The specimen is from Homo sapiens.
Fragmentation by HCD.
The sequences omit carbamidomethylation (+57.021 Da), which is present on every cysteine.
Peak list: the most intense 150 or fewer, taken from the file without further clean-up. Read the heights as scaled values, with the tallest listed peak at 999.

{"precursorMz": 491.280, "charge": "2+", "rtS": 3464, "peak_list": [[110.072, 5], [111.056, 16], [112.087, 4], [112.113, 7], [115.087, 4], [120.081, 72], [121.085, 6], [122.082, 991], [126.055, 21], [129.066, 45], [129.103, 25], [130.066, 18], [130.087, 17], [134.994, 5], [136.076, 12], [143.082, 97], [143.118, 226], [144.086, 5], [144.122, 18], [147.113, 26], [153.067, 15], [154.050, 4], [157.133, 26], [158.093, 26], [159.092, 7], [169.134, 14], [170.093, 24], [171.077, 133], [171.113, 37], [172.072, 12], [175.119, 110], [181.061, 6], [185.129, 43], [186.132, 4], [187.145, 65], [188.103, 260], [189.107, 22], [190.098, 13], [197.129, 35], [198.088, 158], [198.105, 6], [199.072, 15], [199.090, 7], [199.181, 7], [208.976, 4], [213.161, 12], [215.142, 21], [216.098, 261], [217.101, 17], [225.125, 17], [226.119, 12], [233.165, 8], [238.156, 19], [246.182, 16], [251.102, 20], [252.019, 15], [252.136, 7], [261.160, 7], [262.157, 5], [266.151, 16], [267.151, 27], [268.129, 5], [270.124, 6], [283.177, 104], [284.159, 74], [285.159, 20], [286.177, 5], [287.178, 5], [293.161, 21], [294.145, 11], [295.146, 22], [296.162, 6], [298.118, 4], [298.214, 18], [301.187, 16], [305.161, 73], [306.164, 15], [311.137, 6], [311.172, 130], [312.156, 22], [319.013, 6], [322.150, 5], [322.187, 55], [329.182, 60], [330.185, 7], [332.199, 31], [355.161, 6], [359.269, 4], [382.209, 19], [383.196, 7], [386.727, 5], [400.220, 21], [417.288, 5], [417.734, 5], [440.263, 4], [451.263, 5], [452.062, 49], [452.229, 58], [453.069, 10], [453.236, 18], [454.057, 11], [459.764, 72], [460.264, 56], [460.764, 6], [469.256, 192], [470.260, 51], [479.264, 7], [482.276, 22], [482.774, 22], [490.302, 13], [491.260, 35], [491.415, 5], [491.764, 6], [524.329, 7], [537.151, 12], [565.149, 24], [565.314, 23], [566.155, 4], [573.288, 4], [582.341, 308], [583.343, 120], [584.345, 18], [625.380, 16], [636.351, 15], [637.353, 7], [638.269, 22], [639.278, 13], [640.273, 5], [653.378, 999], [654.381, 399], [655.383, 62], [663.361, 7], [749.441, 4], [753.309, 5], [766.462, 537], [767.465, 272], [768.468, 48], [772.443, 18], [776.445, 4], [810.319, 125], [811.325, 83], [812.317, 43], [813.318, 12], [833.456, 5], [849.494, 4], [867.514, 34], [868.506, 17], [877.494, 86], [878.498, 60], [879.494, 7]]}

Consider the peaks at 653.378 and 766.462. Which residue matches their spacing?
Delta = 113.084; match: leucine or isoleucine (L/I) (residue mass 113.084).

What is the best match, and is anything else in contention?
NTIALFFR, firm, 99%

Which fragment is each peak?
175.119: y1, 322.187: y2, 469.256: y3, 582.341: y4, 653.378: y5, 766.462: y6, 867.514: y7, 216.098: b2, 329.182: b3, 400.220: b4, 158.093: y1-NH3, 305.161: y2-NH3, 452.229: y3-NH3, 565.314: y4-NH3, 636.351: y5-NH3, 749.441: y6-NH3, 849.494: y7-H2O, 198.088: b2-H2O, 199.072: b2-NH3, 311.172: b3-H2O, 312.156: b3-NH3, 382.209: b4-H2O, 383.196: b4-NH3, 188.103: a2, 301.187: a3, 482.276: precursor-H2O²⁺, 157.133: int(IA-CO), 185.129: int(IA), 233.165: int(LF-CO), 261.160: int(LF), 267.151: int(FF-CO), 286.177: int(TIA), 295.146: int(FF), 298.214: int(IAL), 332.199: int(ALF), 479.264: int(ALFF), 112.087: imm. R-NH3, 120.081: imm. F, 121.085: imm. F 13C, 186.132: int(IA) 13C, 189.107: a2 13C, 199.090: b2-H2O 13C, 217.101: b2 13C, 306.164: y2-NH3 13C, 330.185: b3 13C, 453.236: y3-NH3 13C, 470.260: y3 13C, 482.774: precursor-H2O²⁺ 13C, 583.343: y4 13C, 584.345: y4 13C2, 637.353: y5-NH3 13C, 654.381: y5 13C, 655.383: y5 13C2, 767.465: y6 13C, 768.468: y6 13C2